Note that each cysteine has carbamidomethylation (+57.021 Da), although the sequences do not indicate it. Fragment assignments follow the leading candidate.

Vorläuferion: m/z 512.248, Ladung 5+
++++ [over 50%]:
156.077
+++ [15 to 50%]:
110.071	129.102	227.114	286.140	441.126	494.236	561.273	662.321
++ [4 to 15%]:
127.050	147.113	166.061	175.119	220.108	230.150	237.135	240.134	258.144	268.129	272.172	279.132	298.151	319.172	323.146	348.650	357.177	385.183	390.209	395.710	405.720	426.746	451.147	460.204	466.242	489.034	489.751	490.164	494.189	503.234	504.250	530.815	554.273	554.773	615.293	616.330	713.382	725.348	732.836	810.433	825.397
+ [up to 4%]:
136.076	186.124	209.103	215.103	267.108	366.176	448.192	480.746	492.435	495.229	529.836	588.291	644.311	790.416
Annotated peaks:
mz,ion
110.071,immonium H
175.119,y1
237.135,b2
286.140,internal DLG
319.172,y3
366.176,b3
390.209,y4
395.710,y8++
466.242,internal HEKA
480.746,y10-H2O++
489.751,y10++
492.435,y24^5
504.250,y5
554.273,y11++
554.773,y11++ isotope
561.273,y6
588.291,y18+++
644.311,y7-H2O
662.321,y7
732.836,y15++
790.416,y8
825.397,y17++
Peptide candidates:
  VHEKADDLGKGGNEESTKTGNAGSR - fairly confident, 90%
Formula: C102H169N35O42 | Backbone bonds with an ion: 15 of 24 | Protein match: Superoxide dismutase [Cu-Zn] (SOD1, P00441) | Protein positions: 120-144 | Taxon: Homo sapiens | Neutral mass: 2556.204 Da | Order not shown by the fragments: K4-D7, G9-K10, G11-E14, S16-T17, G23-S24

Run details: The sample derives from Homo sapiens. Recorded for this sample: clinical group: histologically normal; time: adult; material: frontal cortex; extract: basic reversed-phase peptide fractionation; method: basic reversed-phase fractionation, LTQ Orbitrap Elite; fraction: 09. Fragment ions were generated by HCD.